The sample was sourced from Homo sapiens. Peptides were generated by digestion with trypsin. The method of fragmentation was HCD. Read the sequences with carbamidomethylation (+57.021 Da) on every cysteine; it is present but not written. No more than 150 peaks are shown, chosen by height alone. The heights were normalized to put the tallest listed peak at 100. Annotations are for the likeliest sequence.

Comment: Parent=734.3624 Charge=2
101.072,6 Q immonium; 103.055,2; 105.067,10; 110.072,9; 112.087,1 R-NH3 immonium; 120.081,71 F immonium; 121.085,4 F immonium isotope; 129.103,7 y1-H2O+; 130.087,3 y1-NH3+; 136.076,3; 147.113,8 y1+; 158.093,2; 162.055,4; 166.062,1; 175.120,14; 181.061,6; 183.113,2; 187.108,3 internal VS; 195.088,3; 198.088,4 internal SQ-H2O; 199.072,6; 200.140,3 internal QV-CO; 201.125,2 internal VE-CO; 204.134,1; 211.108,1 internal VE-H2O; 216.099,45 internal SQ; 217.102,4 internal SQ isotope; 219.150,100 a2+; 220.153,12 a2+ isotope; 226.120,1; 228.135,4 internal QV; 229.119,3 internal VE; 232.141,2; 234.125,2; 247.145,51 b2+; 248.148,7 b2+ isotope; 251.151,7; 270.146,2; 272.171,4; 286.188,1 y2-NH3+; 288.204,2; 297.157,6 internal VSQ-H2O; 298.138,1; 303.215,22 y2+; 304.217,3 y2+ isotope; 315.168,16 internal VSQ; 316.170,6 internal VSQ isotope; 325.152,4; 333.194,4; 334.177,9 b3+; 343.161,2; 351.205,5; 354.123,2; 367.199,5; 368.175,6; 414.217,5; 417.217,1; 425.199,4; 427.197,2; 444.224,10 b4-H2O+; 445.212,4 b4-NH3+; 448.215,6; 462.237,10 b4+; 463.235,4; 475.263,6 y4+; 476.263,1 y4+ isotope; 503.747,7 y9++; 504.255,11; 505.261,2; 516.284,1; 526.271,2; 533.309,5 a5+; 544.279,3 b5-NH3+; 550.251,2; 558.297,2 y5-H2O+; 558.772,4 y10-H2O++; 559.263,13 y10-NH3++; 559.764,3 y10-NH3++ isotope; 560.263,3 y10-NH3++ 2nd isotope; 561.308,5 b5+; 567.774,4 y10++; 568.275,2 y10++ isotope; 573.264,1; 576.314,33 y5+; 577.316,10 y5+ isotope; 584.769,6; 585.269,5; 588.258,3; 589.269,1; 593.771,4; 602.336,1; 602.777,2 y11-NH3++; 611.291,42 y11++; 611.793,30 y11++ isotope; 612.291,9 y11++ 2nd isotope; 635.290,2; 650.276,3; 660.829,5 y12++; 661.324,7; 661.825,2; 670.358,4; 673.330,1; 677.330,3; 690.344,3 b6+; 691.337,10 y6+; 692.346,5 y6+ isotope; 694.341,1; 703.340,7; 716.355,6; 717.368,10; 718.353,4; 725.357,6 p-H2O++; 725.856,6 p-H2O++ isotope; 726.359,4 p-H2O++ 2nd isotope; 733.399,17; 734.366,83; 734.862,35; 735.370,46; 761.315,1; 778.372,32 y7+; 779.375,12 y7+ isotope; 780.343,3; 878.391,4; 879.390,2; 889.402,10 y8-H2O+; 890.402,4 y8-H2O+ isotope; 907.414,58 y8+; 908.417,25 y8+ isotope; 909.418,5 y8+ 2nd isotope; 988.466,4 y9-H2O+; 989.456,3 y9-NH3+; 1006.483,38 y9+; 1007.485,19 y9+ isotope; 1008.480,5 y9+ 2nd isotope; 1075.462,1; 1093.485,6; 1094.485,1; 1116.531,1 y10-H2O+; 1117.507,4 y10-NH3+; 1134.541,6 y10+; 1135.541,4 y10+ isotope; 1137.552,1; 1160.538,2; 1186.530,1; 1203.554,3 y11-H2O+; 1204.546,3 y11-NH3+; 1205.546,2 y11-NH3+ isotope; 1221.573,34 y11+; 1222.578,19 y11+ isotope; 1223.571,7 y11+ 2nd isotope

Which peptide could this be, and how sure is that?
FVSQVESDTGDRK
Confidence: high, 99%